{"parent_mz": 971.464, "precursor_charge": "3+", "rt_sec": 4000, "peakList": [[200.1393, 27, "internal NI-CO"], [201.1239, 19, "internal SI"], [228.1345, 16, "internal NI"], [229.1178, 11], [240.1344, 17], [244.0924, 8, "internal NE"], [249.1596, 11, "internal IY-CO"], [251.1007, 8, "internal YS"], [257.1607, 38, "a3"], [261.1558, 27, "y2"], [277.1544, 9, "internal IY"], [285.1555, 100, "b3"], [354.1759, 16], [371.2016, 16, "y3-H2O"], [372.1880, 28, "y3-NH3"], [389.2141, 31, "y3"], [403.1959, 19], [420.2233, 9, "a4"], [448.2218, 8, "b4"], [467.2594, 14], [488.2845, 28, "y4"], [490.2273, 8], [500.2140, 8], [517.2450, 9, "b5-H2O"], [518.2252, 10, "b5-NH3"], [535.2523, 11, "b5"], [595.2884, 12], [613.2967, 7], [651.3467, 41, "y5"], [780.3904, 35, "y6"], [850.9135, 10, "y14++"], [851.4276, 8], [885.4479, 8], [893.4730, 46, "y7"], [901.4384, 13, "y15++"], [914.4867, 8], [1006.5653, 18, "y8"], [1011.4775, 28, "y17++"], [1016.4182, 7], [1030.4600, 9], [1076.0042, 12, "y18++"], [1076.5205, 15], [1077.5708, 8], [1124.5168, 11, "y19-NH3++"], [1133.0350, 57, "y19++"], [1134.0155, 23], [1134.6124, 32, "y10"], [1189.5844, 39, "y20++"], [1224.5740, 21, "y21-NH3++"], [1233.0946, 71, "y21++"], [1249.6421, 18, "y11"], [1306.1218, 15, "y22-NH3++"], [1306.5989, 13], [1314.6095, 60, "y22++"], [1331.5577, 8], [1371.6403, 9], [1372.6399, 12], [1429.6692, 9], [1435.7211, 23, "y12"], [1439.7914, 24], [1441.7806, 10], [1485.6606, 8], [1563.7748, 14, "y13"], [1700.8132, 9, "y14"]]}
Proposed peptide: GNIYSINEGYTHQWDGAILEYVQNK
Certainty: 99%
Modified residues: none
Monoisotopic mass: 2911.3777 Da
Explained intensity: 77%
Backbone bonds with an ion: 19 of 24
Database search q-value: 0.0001
Species: Psylliodes chrysocephalus
Order not fixed by the main ion series: G1-I3, G9-Y10, G16-A17, N24-K25

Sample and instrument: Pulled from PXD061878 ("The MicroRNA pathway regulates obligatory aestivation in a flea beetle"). Source organism: Psylliodes chrysocephalus. Sample details: material: whole body, adult females (pool of 4). The enzyme used for digestion was trypsin. Instrument and fragmentation method: Q Exactive, HCD.